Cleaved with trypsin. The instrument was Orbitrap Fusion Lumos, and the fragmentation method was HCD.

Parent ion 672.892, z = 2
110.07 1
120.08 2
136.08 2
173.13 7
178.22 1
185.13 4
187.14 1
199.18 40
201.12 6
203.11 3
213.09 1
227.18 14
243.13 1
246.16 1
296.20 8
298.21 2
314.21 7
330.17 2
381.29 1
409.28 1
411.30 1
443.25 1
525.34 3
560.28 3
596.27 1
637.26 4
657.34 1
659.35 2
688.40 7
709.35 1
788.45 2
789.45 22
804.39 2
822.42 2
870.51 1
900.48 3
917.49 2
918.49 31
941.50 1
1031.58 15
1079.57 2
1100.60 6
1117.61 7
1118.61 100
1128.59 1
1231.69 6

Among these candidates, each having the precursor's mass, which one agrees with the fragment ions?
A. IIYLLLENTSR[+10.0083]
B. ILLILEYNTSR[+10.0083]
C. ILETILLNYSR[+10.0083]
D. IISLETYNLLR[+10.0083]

IISLETYNLLR[+10.0083], candidate D. Count of matched b and y ions: 4 for A, 4 for B, 4 for C and 12 for D.

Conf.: 0.99
Annotated peaks:
immonium Y	136.08
internal IS-CO	173.13
y1	185.13
a2	199.18
internal IS	201.12
b2	227.18
internal LE	243.13
b3-H2O	296.20
y2	298.21
b3	314.21
internal SLE	330.17
b4-H2O	409.28
y3	411.30
internal ISLE	443.25
y4	525.34
y5	688.40
y6	789.45
y7-H2O	900.48
y7	918.49
y8	1031.58
y9-H2O	1100.60
y9	1118.61
y10	1231.69